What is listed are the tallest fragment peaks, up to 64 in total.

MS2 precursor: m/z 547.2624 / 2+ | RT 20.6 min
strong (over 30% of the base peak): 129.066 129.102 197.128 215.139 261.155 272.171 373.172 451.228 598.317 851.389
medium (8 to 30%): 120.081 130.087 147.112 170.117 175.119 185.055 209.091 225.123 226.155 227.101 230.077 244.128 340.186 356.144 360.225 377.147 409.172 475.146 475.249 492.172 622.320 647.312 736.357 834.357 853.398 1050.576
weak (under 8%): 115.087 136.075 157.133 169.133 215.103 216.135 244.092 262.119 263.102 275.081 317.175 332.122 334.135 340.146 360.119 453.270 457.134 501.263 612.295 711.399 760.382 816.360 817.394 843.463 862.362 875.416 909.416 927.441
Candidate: EIDNFDVNK (confidence 99%)
Modifications: none; Elemental formula: C47H72N12O18; Monoisotopic mass: 1092.5088 Da; Share of listed intensity explained: 41%; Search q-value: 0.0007; Source protein: Uncharacterized protein LOC724536 (724536, A0A7M7LIA9); Species: Apis mellifera
Peaks accounted for: {"147.112": "y1+", "261.155": "y2+", "360.225": "y3+", "475.249": "y4+", "622.320": "y5+", "736.357": "y6+", "851.389": "y7+", "129.102": "y1-H2O+", "130.087": "y1-NH3+", "244.128": "y2-NH3+", "834.357": "y7-NH3+", "225.123": "b2-H2O+", "340.146": "b3-H2O+", "215.139": "a2+", "377.147": "int. DNF", "492.172": "int. DNFD", "120.081": "immonium F"}

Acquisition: The sample was prepared from Apis mellifera. Proteolysis: trypsin. Which instrument? Q Exactive.